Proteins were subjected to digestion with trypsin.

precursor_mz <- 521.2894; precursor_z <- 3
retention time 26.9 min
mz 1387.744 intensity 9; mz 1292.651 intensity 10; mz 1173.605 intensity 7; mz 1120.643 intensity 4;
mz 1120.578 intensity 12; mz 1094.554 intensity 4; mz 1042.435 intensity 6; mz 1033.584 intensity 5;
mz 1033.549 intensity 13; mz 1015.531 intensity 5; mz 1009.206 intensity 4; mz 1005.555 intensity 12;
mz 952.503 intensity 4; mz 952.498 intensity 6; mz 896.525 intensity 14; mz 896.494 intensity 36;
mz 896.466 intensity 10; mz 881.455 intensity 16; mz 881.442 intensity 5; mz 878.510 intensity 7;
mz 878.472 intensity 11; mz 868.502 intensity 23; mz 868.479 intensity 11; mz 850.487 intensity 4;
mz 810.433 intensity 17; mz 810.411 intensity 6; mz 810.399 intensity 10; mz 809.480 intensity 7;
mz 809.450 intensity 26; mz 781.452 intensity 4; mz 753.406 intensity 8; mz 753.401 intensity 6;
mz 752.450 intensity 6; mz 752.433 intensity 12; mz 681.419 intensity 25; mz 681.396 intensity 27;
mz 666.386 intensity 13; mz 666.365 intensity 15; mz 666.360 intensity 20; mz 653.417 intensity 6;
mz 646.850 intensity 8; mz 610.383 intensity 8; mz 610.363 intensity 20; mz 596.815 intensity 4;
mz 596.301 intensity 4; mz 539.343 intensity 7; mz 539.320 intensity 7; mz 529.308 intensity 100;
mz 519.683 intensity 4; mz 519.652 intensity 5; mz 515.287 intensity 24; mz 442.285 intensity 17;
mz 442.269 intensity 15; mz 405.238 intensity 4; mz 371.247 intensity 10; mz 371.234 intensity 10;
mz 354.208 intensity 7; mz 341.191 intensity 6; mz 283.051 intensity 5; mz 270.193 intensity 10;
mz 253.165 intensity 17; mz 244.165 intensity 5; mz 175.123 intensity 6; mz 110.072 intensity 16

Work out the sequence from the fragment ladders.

The neutral mass is 1560.846 Da for the 3+ precursor at m/z 521.2894.

We read the y series from the C-terminus, starting from water plus a proton (19.018):
y? 371.234: +352.216 = a stretch of undetermined residues
y? 442.269: +71.035 = A
y? 529.308: +87.039 = S
y? 666.365: +137.057 = H
y? 753.401: +87.036 = S
y? 810.411: +57.010 = G
y? 881.455: +71.044 = A
y? 952.498: +71.043 = A
y? 1094.554: +142.056 = perhaps A + A
y? 1292.651: +198.097 = a gap that fits P + T (order open)
The gap from the last y ion to the whole peptide (MH+) is 269.20, which corresponds to a gap that fits L/I + R (order open)

b-ion series, N-terminus onward, starting at 1.007 (a proton):
b2 270.193: +269.186 = a gap that fits L/I + R (order open)
b? 539.320: +269.127 = a stretch of undetermined residues
b? 610.363: +71.043 = A
b? 681.396: +71.033 = A
b? 752.450: +71.054 = A
b? 896.494: +144.044 = a gap that fits G + S (order open)
b? 1033.549: +137.055 = H
b? 1120.578: +87.029 = S
b? 1387.744: +267.166 = a stretch of undetermined residues
Last b -> MH+ - H2O (whole peptide): 156.10 = R

Given the precursor mass, the b ion at 539.320 and the y ion at 1094.554 break bonds that are 71.01 apart: A
Given the precursor mass, the b ion at 1387.744 and the y ion at 371.234 break bonds that are 196.12 apart: a gap that fits P + V (order open)

The steps fix <gap 269.186><gap 198.097>AAAAGSHSA<gap 196.12>R, where a mass stands for residues that they leave open.

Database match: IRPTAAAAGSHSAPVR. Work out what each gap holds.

IR accounts for the 269.186 gap (calc. 269.185).
PT accounts for the 198.097 gap (calc. 198.100).
PV accounts for the 196.12 gap (calc. 196.121).
Total: 1560.848 Da calculated, 1560.846 Da from the precursor.

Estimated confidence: very high, 99%
What each peak is: 110.07: imm. H | 175.12: b3-H2O^2 | 253.17: b2-NH3 | 270.19: b2 | 354.21: y3-NH3 | 371.23: y3 | 405.24: b9^2 | 442.27: y4 | 515.29: p-H2O^3 | 529.31: y5 | 539.32: b5 | 610.36: b6 | 646.85: y14^2 | 666.37: y6 | 681.40: b7 | 752.45: b8 | 753.40: y7 | 809.45: b9 | 810.41: y8 | 868.50: a10 | 878.47: b10-H2O | 881.46: y9 | 896.49: b10 | 952.50: y10 | 1005.56: a11 | 1015.53: b11-H2O | 1033.55: b11 | 1094.55: y12 | 1120.58: b12 | 1173.61: b13-H2O | 1292.65: y14 | 1387.74: b15